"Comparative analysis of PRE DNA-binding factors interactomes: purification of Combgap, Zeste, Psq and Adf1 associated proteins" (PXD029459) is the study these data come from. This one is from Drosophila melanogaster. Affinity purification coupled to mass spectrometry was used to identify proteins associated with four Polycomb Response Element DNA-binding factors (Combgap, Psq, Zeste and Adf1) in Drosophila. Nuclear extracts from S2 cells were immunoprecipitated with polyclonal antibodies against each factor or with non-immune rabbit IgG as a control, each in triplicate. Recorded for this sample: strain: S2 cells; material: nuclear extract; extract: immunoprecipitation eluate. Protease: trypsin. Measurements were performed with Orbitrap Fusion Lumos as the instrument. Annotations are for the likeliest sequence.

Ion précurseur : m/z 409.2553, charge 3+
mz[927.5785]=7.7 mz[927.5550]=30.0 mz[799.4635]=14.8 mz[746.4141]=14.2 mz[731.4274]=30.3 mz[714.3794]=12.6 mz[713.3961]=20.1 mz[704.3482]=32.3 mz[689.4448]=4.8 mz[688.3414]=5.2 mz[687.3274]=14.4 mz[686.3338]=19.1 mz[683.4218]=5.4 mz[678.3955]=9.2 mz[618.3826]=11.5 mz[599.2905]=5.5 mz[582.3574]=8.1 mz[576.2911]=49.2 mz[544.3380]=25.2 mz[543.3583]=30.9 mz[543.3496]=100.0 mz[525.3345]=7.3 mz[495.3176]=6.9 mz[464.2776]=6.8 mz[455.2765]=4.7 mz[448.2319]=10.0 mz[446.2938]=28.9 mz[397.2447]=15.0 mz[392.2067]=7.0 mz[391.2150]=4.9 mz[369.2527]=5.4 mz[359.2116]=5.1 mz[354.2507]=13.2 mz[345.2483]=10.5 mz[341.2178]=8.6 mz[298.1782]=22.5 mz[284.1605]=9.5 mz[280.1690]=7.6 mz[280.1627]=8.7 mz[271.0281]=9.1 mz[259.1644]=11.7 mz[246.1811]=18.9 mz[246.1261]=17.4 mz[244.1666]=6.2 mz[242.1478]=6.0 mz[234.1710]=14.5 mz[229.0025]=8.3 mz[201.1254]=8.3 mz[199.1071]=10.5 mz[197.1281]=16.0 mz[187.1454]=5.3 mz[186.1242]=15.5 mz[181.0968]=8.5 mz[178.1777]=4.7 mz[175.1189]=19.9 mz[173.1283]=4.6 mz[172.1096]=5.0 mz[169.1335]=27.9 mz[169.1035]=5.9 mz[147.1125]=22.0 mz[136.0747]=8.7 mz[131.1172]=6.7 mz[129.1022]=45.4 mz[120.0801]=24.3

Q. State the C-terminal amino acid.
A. Lysine (K).

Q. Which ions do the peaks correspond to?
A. 147.1125 [y1 +K] | 246.1811 [y2 +V] | 345.2483 [y3 +V] | 173.1283 [y3²⁺] | 446.2938 [y4 +T] | 543.3496 [y5 +P] | 731.4274 [y7 +ST] | 927.5550 [y9 +PV] | 464.2776 [y9²⁺] | 582.3574 [b6] | 129.1022 [y1-H2O] | 525.3345 [y5-H2O] | 455.2765 [y9-H2O²⁺] | 280.1627 [int(PTV-H2O)] | 284.1605 [int(PVS)] | 298.1782 [int(PTV)] | 397.2447 [int(PTVV)]

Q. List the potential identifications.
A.
- LGKPVSTPTVVK: 0.99

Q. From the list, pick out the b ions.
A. b6.

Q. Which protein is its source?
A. Protein 4.1 homolog (cora, Q9V8R9), residues 1431 to 1442.

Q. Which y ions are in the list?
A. y1, y2, y3, y4, y5, y7 and y9.